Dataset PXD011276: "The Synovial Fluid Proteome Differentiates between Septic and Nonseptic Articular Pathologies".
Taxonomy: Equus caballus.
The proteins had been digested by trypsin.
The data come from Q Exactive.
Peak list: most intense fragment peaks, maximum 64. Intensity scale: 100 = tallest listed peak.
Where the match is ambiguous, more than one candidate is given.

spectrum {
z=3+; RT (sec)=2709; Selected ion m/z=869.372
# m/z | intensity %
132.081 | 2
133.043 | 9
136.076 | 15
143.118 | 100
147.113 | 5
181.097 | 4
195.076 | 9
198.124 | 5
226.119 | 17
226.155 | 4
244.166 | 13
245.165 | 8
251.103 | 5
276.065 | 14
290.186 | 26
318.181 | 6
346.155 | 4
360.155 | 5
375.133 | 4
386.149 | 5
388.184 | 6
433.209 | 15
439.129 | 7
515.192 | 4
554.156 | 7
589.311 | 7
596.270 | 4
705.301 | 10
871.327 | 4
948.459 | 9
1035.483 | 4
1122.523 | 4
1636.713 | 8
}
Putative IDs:
1. (cam)-LFDYC(cam)DVPQC(cam)ESSPFDC(cam)GKPK: more likely than not
Measured neutral mass: 2605.094 Da
Annotation: 143.118 [a1], 290.186 [a2], 226.119 [int PQ], 136.076 [imm(Y)], 433.209 [b3], 276.065 [int C(cam)D], 244.166 [y2], 705.301 [int PFDC(cam)GK], 133.043 [imm(C(cam))], 948.459 [y8], 1636.713 [y14], 589.311 [y5], 439.129 [int DYC(cam)], 554.156 [int DYC(cam)D], 318.181 [b2], 360.155 [int PFD], 198.124 [int PQ-CO], 147.113 [y1], 386.149 [int PQC(cam)], 1122.523 [y10], 871.327 [b6], 515.192 [int PQC(cam)E], 226.155 [y2-H2O], 346.155 [int C(cam)GK], 375.133 [int C(cam)DV], 596.270 [b4], 1035.483 [y9]